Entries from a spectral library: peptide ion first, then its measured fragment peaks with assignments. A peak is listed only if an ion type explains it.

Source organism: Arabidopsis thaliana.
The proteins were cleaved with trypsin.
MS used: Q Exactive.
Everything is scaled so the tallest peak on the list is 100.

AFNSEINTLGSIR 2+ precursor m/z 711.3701
102.0553|7 "E immonium"
120.0809|100 "F immonium"
175.1188|39 "y1"
184.0717|2 "internal NS-H2O"
189.0867|9 "internal SE-CO"
191.1176|51 "a2"
202.0817|15 "internal NS"
215.1391|5 "internal TL"
217.0813|29 "internal SE"
219.1121|20 "b2"
262.1189|6 "internal FN"
331.1224|7 "internal NSE"
432.2562|22 "y4"
545.3428|11 "y5"
646.3960|10 "y6"
743.4062|7 "y7-NH3"
760.4302|53 "y7"
873.5162|47 "y8"
1002.5566|17 "y9"
1089.5861|23 "y10"
1186.6196|2 "y11-NH3"
1203.6296|19 "y11"
Certainty: high, 99%